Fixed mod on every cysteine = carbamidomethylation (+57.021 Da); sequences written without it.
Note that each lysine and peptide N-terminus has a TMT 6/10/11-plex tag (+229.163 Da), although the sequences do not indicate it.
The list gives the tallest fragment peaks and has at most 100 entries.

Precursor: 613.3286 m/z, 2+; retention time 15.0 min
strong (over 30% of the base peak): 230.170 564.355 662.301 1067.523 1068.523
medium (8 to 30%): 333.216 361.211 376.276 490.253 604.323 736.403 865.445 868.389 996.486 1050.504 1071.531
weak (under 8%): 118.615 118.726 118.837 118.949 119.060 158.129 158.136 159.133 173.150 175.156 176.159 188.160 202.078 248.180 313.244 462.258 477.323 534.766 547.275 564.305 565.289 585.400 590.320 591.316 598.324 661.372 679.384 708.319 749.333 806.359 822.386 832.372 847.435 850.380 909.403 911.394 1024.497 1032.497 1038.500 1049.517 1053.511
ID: MEGDSTK (confidence 99%)
Modified residues: only the fixed ones
Theoretical neutral mass: 1224.6426 Da
Precursor error: +0.1 ppm
Matched intensity: 51%
Bonds covered: 6 of 6
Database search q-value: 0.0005
Assignments: 230.170 (tag ion); 333.216 (a1); 361.211 (b1); 376.276 (y1); 462.258 (a2); 477.323 (y2); 490.253 (b2); 547.275 (b3); 564.355 (y3); 604.323 (prec-H2O²⁺); 661.372 (y4-H2O); 662.301 (b4); 679.384 (y4); 736.403 (y5); 749.333 (b5); 822.386 (a6); 832.372 (b6-H2O); 847.435 (y6-H2O); 850.380 (b6); 865.445 (y6)

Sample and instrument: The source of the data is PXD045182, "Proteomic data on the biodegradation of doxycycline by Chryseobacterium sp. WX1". The sample under study is from Chryseobacterium sp. P567. Recorded for this sample: strain: WX1; material: cells; time: 24 h; medium: doxycycline degradation medium. Digestion was done with trypsin. Measured on Orbitrap Exploris 480 (HCD).